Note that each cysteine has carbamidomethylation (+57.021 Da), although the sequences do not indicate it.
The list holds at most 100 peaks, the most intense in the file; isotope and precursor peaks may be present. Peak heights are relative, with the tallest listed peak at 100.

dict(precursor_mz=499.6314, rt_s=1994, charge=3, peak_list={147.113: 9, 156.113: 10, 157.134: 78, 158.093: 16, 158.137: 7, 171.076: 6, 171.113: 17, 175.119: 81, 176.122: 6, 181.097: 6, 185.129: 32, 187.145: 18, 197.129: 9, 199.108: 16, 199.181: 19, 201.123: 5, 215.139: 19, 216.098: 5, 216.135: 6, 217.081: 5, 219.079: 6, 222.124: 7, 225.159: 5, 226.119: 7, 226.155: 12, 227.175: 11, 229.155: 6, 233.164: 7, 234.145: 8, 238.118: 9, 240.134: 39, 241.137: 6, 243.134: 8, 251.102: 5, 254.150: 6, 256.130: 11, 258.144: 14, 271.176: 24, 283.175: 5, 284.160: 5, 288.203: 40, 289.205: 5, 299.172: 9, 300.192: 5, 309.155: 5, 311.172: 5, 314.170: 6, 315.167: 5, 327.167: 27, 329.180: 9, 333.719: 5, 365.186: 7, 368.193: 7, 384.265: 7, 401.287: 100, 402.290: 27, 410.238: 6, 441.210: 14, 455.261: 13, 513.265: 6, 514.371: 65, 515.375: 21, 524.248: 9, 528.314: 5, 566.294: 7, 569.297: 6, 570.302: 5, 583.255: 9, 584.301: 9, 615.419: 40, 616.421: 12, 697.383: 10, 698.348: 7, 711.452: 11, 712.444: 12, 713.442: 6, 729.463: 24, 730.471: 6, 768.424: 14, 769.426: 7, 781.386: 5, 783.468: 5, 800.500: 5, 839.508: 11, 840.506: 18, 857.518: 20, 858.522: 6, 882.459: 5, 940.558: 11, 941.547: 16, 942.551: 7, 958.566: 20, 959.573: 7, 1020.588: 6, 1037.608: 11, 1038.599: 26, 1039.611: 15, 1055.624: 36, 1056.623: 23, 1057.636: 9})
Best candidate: ALEKPTGANTLLLR
P(correct): 0.99
Elemental formula: C66H117N19O20
Monoisotopic mass: 1495.8722 Da
Precursor mass error: +0.1 ppm
Matched intensity: 78%
Observed mass: 1495.872 Da
Peptide ends: one end was not made by the enzyme
Residues whose order the peaks leave open: A1-L2
Annotated peaks:
y3	401.287
y1	175.119
a2	157.134
y4	514.371
y5	615.419
y2	288.203
internal-EK-H2O	240.134
y10	1055.624
b2	185.129
y3 isotope	402.290
internal-PTGA	327.167
y10-NH3	1038.599
y6	729.463
y2-NH3	271.176
y10 isotope	1056.623
y4 isotope	515.375
y8	857.518
y9	958.566
internal-TL	215.139
internal-LL-CO	199.181
internal-TL-CO	187.145
internal-PT-CO	171.113
y9-NH3	941.547
internal-PT	199.108
y1-NH3	158.093
internal-EK	258.144
internal-PTGAN	441.210
b8	768.424
y5 isotope	616.421
internal-KP	226.155
y6-H2O	711.452
y10-H2O	1037.608
internal-LL	227.175
y8-H2O	839.508
internal-PTG	256.130
y9-H2O	940.558
b7	697.383
internal-PTG-H2O	238.118
internal-TL-H2O	197.129
internal-NTL	329.180
internal-LE	243.134
a2 isotope	158.137
y9 isotope	959.573
y9-NH3 isotope	942.551
b8 isotope	769.426
y8 isotope	858.522
y1 isotope	176.122
internal-PT-H2O	181.097
b3	314.170
internal-EK-H2O isotope	241.137
y6 isotope	730.471
y2 isotope	289.205
y10(2+)	528.314
internal-NT	216.098
y7	800.500
b9	882.459
internal-NTL-H2O	311.172
y7-NH3	783.468

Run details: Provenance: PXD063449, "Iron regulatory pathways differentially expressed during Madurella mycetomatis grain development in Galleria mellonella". The sample was sourced from Madurella mycetomatis. The sample: strain: MM55; material: mycelia; treatment: iron limitation; time: 7 days; medium: iron-deplete yeast nitrogen base with glucose and glutamine, pH 6.5; extract: SDS lysate, FASP tryptic digest. The protease used was trypsin. Acquisition details: instrument Q Exactive, fragmentation HCD.